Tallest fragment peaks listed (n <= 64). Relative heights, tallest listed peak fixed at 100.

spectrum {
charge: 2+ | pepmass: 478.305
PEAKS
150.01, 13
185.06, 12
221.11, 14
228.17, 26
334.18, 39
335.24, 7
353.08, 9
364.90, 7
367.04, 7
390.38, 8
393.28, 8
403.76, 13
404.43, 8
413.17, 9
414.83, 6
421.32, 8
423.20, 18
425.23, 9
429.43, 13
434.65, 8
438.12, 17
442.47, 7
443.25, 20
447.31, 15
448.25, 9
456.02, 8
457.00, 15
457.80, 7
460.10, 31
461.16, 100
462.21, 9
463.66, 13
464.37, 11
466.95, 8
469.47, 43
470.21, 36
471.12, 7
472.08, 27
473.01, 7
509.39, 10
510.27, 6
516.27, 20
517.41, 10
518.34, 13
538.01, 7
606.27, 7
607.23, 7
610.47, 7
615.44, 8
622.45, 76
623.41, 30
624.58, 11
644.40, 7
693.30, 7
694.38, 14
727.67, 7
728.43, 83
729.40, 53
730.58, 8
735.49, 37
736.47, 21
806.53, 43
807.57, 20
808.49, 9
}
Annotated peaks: 150.01 [y1 +M]; 221.11 [y2 +A]; 334.18 [y3 +L]; 447.31 [y4 +I]; 518.34 [y5 +A]; 728.43 [y7 +PL]; 228.17 [b2 +VK]; 509.39 [b5 +PLA]; 622.45 [b6 +I]; 735.49 [b7 +L]; 806.53 [b8 +A]; 421.32 [b4-NH3]; 469.47 [parent-H2O²⁺]; 623.41 [b6+i]; 736.47 [b7+i]; 807.57 [b8+i]
Ranked matches: {"VKPLAILAM": "99%"}
Mods: none
Formula: C45H82N10O10S
Intensity explained: 42%
Backbone bonds with an ion: 6 of 8
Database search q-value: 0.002
Termini: one end was not made by the enzyme

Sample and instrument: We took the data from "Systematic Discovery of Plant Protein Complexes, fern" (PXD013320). The sample derives from Ceratopteris richardii. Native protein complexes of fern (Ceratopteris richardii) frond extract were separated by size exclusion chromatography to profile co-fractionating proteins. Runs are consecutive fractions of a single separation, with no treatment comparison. Experimental condition: run type: fraction series; material: frond extract; extract: native extract, size exclusion chromatography. Proteins were subjected to digestion with trypsin. Measurements were performed with Orbitrap Fusion as the instrument. The fragment scans are low resolution (about ±0.5 m/z).